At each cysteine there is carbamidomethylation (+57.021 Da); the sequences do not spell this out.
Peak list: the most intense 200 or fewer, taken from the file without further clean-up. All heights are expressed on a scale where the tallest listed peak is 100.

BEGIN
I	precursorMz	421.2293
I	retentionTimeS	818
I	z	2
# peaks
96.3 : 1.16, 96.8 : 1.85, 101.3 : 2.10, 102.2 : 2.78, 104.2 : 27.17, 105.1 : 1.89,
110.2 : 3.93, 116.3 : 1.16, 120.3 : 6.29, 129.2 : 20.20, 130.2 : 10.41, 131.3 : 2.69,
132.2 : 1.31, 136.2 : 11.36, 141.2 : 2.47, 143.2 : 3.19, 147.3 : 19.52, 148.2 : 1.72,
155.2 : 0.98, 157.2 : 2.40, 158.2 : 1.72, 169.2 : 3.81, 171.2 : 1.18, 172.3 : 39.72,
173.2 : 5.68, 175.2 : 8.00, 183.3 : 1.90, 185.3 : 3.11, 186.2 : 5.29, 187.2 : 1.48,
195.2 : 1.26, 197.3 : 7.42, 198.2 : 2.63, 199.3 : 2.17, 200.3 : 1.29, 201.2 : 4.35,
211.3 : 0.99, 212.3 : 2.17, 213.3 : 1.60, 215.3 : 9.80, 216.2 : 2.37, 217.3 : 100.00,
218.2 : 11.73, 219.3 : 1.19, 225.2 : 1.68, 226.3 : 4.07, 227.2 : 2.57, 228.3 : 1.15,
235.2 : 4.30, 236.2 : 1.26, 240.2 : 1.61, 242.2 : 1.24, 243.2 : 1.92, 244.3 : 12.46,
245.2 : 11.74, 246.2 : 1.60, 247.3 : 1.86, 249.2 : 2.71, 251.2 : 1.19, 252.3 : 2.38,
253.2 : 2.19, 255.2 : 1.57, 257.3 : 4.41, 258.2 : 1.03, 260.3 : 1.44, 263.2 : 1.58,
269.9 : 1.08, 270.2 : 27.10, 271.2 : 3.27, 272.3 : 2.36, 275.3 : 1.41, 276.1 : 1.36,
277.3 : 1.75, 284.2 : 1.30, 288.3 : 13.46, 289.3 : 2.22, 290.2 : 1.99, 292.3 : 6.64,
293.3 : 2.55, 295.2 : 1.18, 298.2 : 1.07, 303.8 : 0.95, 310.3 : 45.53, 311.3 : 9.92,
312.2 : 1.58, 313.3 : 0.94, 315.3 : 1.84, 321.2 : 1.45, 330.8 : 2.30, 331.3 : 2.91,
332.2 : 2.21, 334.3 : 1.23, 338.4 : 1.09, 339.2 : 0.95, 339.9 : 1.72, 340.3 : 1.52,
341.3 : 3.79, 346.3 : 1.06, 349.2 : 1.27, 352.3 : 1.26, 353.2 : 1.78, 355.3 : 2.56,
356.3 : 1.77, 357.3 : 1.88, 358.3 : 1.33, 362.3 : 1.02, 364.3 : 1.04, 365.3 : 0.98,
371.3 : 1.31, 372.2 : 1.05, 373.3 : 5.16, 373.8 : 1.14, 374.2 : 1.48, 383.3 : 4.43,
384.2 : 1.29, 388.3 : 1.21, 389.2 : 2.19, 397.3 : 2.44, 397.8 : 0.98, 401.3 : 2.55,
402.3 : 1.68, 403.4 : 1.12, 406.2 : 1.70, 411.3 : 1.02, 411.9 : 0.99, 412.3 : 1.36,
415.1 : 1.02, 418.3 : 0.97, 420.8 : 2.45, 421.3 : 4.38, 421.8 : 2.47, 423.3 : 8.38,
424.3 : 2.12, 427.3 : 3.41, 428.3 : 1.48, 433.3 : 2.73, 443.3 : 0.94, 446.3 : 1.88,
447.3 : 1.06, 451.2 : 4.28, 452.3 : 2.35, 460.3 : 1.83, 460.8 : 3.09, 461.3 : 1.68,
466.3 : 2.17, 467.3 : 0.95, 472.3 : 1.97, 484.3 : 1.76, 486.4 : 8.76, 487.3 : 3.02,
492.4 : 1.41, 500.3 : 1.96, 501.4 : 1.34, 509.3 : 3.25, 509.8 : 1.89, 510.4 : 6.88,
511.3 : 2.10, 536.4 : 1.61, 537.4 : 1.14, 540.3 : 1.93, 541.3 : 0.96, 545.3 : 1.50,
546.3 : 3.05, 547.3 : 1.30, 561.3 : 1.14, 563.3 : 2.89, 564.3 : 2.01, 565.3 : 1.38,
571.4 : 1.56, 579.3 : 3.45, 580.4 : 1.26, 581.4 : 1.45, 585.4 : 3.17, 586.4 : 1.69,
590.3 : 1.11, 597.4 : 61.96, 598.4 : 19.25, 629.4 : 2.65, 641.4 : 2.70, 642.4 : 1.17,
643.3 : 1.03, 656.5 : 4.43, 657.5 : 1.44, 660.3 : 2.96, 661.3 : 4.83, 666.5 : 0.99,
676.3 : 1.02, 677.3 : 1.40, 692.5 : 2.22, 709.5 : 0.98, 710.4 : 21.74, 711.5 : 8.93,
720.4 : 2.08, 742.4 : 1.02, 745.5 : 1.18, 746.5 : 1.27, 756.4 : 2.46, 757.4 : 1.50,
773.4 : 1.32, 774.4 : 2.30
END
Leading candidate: MISSIYK
ID confidence: 99%
Mods: none
Monoisotopic mass: 840.4415 Da
Protein match: Chorismate synthase (aroC, A9A230)
Location: 175-181
Species: Nitrosopumilus maritimus
Neutral mass: 840.444 Da
Residues whose order the peaks leave open: none
Assignments: 129.2 = y(1)-H2O, 136.2 = imm Y, 147.3 = y(1), 217.3 = a(2), 245.2 = b(2), 292.3 = y(2)-H2O, 310.3 = y(2), 401.3 = b(4)-H2O, 423.3 = y(3), 424.3 = y(3) iso1, 510.4 = y(4), 511.3 = y(4) iso1, 597.4 = y(5), 598.4 = y(5) iso1, 692.5 = y(6)-H2O, 710.4 = y(6), 711.5 = y(6) iso1

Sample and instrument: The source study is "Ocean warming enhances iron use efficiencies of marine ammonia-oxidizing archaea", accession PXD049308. Origin (species): Nitrosopumilus maritimus SCM1. Sample conditions: strain: SCM1; material: whole cells; medium: trace metal clean medium with 1 mM ammonia. Protein cleavage by trypsin. Instrument of acquisition: Orbitrap Fusion. The fragment scans are low resolution (about ±0.5 m/z).